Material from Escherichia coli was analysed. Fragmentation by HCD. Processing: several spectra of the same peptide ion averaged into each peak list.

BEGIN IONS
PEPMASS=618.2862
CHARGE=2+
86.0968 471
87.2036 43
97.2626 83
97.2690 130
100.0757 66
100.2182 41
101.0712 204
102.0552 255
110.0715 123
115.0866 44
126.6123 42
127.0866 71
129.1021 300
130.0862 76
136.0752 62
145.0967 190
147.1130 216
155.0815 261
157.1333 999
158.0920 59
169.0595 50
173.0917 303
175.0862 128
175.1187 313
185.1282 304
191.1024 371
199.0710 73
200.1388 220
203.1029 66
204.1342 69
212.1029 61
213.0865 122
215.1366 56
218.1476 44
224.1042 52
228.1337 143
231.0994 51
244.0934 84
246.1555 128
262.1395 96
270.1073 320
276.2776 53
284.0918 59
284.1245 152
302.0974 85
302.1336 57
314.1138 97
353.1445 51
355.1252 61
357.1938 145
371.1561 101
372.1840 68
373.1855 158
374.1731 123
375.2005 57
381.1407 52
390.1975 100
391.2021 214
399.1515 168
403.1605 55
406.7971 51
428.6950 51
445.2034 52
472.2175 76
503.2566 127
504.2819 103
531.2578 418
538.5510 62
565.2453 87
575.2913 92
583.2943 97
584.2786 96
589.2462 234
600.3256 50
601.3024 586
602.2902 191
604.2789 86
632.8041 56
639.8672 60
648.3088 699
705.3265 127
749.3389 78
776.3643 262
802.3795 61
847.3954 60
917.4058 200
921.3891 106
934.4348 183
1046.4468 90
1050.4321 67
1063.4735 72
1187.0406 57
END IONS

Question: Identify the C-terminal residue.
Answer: R (arginine).

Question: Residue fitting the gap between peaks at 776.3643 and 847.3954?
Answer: Between the peaks lies a gap of 71.0311, matching alanine (A), for which the residue mass is 71.0371.

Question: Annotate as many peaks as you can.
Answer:
imm(Q)	101.07
imm(E)	102.06
a2	145.10
b2-18	155.08
y1-17	158.09
b2	173.09
y1	175.12
y2	246.16
b3-18	284.12
b3	302.13
b4-18	371.16
y3-18	373.19
y5	705.33
y6	776.36
y7	847.40
y8-17	917.41
y8	934.43
y9-17	1046.45
y9	1063.47

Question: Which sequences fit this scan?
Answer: ATESAAWQE[Oxidation]AR (99%)

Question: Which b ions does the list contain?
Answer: b2 and b3.

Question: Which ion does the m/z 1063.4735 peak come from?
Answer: The identity of the m/z 1063.4735 peak is y9: the last 9 residues (ESAAWQEAR), charge 1+.

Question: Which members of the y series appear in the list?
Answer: y1, y2, y5, y6, y7, y8 and y9.